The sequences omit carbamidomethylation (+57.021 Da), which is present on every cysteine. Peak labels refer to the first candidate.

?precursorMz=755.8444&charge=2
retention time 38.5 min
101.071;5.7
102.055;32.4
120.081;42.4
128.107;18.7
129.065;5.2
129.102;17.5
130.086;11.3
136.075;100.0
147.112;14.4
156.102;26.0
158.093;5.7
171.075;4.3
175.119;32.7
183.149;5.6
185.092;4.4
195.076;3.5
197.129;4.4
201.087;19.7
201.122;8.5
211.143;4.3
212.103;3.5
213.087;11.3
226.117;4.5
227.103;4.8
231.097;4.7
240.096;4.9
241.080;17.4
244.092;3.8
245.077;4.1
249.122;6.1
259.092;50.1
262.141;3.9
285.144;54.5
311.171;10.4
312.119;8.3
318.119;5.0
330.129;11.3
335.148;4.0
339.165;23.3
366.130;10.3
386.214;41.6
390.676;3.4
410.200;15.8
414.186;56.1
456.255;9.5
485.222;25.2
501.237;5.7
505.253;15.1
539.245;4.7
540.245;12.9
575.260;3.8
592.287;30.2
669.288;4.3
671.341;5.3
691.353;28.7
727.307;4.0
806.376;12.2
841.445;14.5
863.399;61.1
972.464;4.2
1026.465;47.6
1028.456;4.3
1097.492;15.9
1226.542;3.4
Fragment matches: 175.119: y1 +R, 335.148: y2 +C, 505.253: y4 +GL, 592.287: y5 +S, 691.353: y6 +V, 806.376: y7 +D, 863.399: y8 +G, 1026.465: y9 +Y, 1097.492: y10 +A, 1226.542: y11 +E, 156.102: b1 +[Acetyl]-I, 285.144: b2 +E, 414.186: b3 +E, 485.222: b4 +A, 158.093: y1-NH3, 318.119: y2-NH3, 575.260: y5-NH3, 540.245: y10-H2O(2+), 669.288: y12-H2O(2+), 128.107: a1, 201.087: internal-EA, 231.097: internal-EE-CO, 241.080: internal-EE-H2O, 259.092: internal-EE, 312.119: internal-EEA-H2O, 330.129: internal-EEA, 102.055: immonium E, 136.075: immonium Y
Proposed peptide: [Acetyl]-IEEAYGDVSGLCR
Probability correct: 0.99
PTMs: acetylation on the N-terminus; Monoisotopic mass: 1509.6770 Da; Precursor error: -1.8 ppm; Cleavages seen: 11 of 12; Taxon: Homo sapiens; Precursor neutral mass: 1509.674 Da; Order taken from the database: G10-L11

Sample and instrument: Organism: Homo sapiens. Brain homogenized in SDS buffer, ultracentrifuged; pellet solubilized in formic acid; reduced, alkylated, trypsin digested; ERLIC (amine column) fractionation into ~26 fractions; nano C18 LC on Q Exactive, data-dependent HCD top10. Recorded for this sample: run type: fraction series; material: post-mortem brain tissue; clinical group: dementia; fraction: ERLIC fraction 13. Peptides were generated by digestion with trypsin. Fragmentation type: HCD.